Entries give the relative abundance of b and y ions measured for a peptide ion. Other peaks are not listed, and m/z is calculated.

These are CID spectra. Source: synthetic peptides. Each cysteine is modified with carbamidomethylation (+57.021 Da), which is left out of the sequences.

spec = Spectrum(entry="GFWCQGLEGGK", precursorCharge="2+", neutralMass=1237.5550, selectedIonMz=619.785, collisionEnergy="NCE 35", peaks=[(204.134, 1, "y2+"), (205.097, 1, "b2+"), (252.145, 1, "y5++"), (261.156, 10, "y3+"), (390.198, 11, "y4+"), (391.176, 11, "b3+"), (424.700, 2, "y8++"), (503.282, 6, "y5+"), (517.740, 100, "y9++"), (551.207, 12, "b4+"), (560.304, 29, "y6+"), (591.274, 16, "y10++"), (679.266, 9, "b5+"), (688.362, 22, "y7+"), (736.287, 3, "b6+"), (848.393, 40, "y8+"), (849.371, 15, "b7+"), (978.414, 12, "b8+"), (1034.472, 11, "y9+"), (1035.435, 7, "b9+"), (1092.457, 6, "b10+")])

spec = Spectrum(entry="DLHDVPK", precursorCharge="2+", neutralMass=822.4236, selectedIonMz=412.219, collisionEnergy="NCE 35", peaks=[(147.113, 8, "y1+"), (229.118, 6, "b2+"), (241.106, 1, "b4++"), (244.166, 35, "y2+"), (290.640, 1, "b5++"), (298.164, 100, "y5++"), (339.166, 4, "b6++"), (343.234, 36, "y3+"), (354.706, 97, "y6++"), (366.177, 15, "b3+"), (458.261, 30, "y4+"), (481.204, 39, "b4+"), (580.273, 50, "b5+"), (595.320, 49, "y5+"), (677.325, 13, "b6+"), (708.404, 2, "y6+")])

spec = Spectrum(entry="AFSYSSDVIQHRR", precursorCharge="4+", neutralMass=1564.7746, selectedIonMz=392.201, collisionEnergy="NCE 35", peaks=[(111.078, 1, "y2+++"), (166.114, 1, "y2++"), (175.119, 1, "y1+"), (199.451, 1, "y4+++"), (219.113, 18, "b2+"), (237.145, 1, "y5+++"), (270.168, 8, "y6+++"), (298.672, 5, "y4++"), (306.145, 2, "b3+"), (308.510, 9, "y7+++"), (337.521, 16, "y8+++"), (355.214, 37, "y5++"), (366.532, 6, "y9+++"), (404.749, 31, "y6++"), (420.886, 5, "y10+++"), (449.897, 100, "y11+++"), (462.262, 37, "y7++"), (464.562, 1, "b12+++"), (468.279, 3, "y3+"), (469.208, 2, "b4+"), (498.920, 15, "y12+++"), (505.778, 29, "y8++"), (549.294, 43, "y9++"), (556.240, 2, "b5+"), (618.288, 1, "b11++"), (630.826, 2, "y10++"), (643.272, 1, "b6+"), (758.299, 4, "b7+"), (857.368, 1, "b8+"), (970.452, 1, "b9+")])

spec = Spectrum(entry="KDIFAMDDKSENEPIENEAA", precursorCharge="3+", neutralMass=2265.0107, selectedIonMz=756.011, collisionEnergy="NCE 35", peaks=[(244.129, 4, "b2+"), (288.163, 1, "b5++"), (290.135, 1, "y3+"), (357.213, 2, "b3+"), (404.178, 3, "y4+"), (411.197, 1, "b7++"), (504.282, 3, "b4+"), (532.758, 2, "b9++"), (533.220, 7, "y5+"), (575.319, 4, "b5+"), (576.274, 3, "b10++"), (640.795, 5, "b11++"), (646.304, 4, "y6+"), (697.816, 18, "b12++"), (706.359, 7, "b6+"), (723.323, 3, "y13++"), (743.357, 24, "y7+"), (762.338, 15, "b13++"), (780.837, 1, "y14++"), (810.864, 2, "b14++"), (821.386, 3, "b7+"), (846.357, 2, "y15++"), (867.406, 41, "b15++"), (872.400, 4, "y8+"), (881.875, 3, "y16++"), (931.927, 50, "b16++"), (936.413, 3, "b8+"), (955.410, 1, "y17++"), (986.443, 2, "y9+"), (988.949, 23, "b17++"), (1011.952, 7, "y18++"), (1053.470, 100, "b18++"), (1064.508, 1, "b9+"), (1069.465, 8, "y19++"), (1088.989, 14, "b19++"), (1115.485, 1, "y10+"), (1151.540, 1, "b10+"), (1202.517, 1, "y11+"), (1280.583, 1, "b11+"), (1394.626, 1, "b12+"), (1523.668, 1, "b13+")])

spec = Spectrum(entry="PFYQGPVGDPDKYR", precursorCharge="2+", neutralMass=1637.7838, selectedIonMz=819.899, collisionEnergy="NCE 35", peaks=[(245.128, 4, "b2+"), (338.182, 2, "y2+"), (408.192, 6, "b3+"), (466.277, 24, "y3+"), (475.241, 1, "y8++"), (523.767, 1, "y9++"), (536.250, 10, "b4+"), (552.278, 5, "y10++"), (581.304, 1, "y4+"), (593.272, 4, "b5+"), (616.307, 3, "y11++"), (651.312, 1, "b12++"), (678.357, 100, "y5+"), (690.325, 1, "b6+"), (697.839, 26, "y12++"), (732.843, 1, "b13++"), (771.373, 10, "y13++"), (789.393, 10, "b7+"), (793.384, 5, "y6+"), (846.414, 1, "b8+"), (850.405, 17, "y7+"), (949.474, 2, "y8+"), (961.441, 51, "b9+"), (1046.526, 28, "y9+"), (1058.494, 1, "b10+"), (1103.548, 45, "y10+"), (1173.521, 10, "b11+"), (1231.607, 6, "y11+"), (1301.616, 1, "b12+"), (1394.670, 5, "y12+"), (1464.679, 1, "b13+"), (1541.738, 1, "y13+")])

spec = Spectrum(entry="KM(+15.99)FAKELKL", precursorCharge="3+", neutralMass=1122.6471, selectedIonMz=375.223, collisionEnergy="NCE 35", peaks=[(132.102, 36, "y1+"), (187.144, 1, "y3++"), (212.107, 4, "b3++"), (247.625, 1, "b4++"), (251.665, 10, "y4++"), (260.197, 24, "y2+"), (276.138, 3, "b2+"), (311.673, 4, "b5++"), (315.713, 12, "y5++"), (351.231, 6, "y6++"), (373.281, 3, "y3+"), (376.194, 1, "b6++"), (423.206, 5, "b3+"), (424.766, 24, "y7++"), (432.736, 23, "b7++"), (494.243, 24, "b4+"), (496.784, 61, "b8++"), (498.283, 100, "y8++"), (502.324, 49, "y4+"), (622.338, 10, "b5+"), (630.419, 5, "y5+"), (701.456, 1, "y6+"), (751.381, 2, "b6+"), (848.524, 4, "y7+"), (864.465, 7, "b7+")])

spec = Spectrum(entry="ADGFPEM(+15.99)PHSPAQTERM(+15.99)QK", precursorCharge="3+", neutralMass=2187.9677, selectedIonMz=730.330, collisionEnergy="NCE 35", peaks=[(244.093, 2, "b3+"), (275.171, 1, "y2+"), (354.179, 1, "y5++"), (391.161, 3, "b4+"), (404.703, 1, "y6++"), (422.207, 1, "y3+"), (488.214, 1, "b5+"), (504.251, 1, "y8++"), (543.221, 1, "b10++"), (552.777, 1, "y9++"), (578.308, 1, "y4+"), (591.748, 2, "b11++"), (596.293, 3, "y10++"), (617.257, 2, "b6+"), (627.266, 1, "b12++"), (664.822, 2, "y11++"), (691.296, 2, "b13++"), (713.349, 17, "y12++"), (741.820, 1, "b14++"), (764.292, 1, "b7+"), (786.867, 3, "y13++"), (806.341, 1, "b15++"), (808.398, 1, "y6+"), (851.388, 3, "y14++"), (861.345, 1, "b8+"), (884.391, 1, "b16++"), (899.914, 100, "y15++"), (936.457, 1, "y7+"), (973.448, 2, "y16++"), (998.404, 1, "b9+"), (1001.959, 7, "y17++"), (1007.494, 1, "y8+"), (1021.938, 2, "b18++"), (1059.473, 1, "y18++"), (1085.436, 1, "b10+"), (1104.547, 1, "y9+"), (1191.579, 1, "y10+"), (1253.526, 1, "b12+"), (1328.638, 1, "y11+"), (1425.690, 1, "y12+"), (1611.674, 1, "b15+")])